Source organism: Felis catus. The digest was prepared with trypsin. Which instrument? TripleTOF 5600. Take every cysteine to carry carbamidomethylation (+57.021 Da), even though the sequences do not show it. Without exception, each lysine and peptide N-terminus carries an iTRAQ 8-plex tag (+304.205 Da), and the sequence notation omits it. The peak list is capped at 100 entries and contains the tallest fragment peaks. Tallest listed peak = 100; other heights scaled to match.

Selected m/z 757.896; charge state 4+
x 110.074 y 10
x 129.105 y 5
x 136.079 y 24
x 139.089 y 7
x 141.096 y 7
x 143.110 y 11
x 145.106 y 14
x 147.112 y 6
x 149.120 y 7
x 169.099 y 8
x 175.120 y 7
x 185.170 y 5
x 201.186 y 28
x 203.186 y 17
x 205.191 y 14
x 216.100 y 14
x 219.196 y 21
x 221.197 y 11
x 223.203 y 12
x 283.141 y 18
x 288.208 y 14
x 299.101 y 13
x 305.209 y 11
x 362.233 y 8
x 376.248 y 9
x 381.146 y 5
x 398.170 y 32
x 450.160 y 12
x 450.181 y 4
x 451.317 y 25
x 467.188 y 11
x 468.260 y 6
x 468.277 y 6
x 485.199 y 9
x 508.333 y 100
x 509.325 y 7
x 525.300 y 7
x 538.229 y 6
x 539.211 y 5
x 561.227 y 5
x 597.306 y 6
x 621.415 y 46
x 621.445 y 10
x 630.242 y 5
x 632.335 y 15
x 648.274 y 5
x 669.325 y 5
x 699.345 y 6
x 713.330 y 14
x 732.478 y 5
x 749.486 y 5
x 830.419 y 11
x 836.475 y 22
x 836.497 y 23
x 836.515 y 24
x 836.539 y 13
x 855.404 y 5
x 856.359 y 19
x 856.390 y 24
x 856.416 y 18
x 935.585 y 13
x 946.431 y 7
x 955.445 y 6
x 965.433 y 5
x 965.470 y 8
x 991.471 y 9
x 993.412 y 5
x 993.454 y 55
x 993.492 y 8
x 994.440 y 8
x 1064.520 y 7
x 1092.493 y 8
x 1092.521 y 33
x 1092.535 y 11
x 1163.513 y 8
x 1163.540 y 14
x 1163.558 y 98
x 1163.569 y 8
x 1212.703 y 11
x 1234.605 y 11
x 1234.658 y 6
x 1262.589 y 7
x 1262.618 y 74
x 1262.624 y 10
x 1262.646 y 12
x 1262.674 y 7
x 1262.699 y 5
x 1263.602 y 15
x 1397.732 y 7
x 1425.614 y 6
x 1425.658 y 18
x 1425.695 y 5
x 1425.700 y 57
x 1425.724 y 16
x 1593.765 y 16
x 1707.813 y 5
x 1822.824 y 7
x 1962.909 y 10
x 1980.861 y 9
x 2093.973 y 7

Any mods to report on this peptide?
No, nothing to report.

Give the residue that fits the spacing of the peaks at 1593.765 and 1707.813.
Difference 114.048, in line with asparagine (N) (residue mass 114.043).

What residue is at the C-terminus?
The residue is lysine (K).

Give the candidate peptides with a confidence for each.
YESGDHVAVYPANDSALVSQLGK
Est. probability: 0.99

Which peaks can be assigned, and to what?
ion	m/z
y(1) +K	451.317
y(2) +G	508.333
y(3) +L	621.415
y(4) +Q	749.486
y(5) +S	836.515
y(6) +V	935.585
b(1) +Y	468.277
b(5)	856.390
b(6) +H	993.454
b(7) +V	1092.521
b(8) +A	1163.558
b(9) +V	1262.624
b(10) +Y	1425.695
b(12) +PA	1593.765
b(13) +N	1707.813
b(14) +D	1822.824
b(15)²⁺ +S	955.445
b(17) +AL	2093.973
b(15)-H2O²⁺	946.431
b(16)-H2O	1962.909
a(7)	1064.520
PAN internal	283.141
PANDS internal	485.199
immonium H	110.074
immonium Y	136.079
tag ion	305.209

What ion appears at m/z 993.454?
What appears at m/z 993.454 is b(6), namely the first 6 residues (YESGDH), charge 1+.

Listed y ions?
y1, y2, y3, y4, y5 and y6.

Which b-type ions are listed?
b1, b5, b6, b7, b8, b9, b10, b12, b13, b14, b15 and b17.

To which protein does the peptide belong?
NADPH--cytochrome P450 reductase (POR, A0ABI7WFJ3), residues 436 to 458.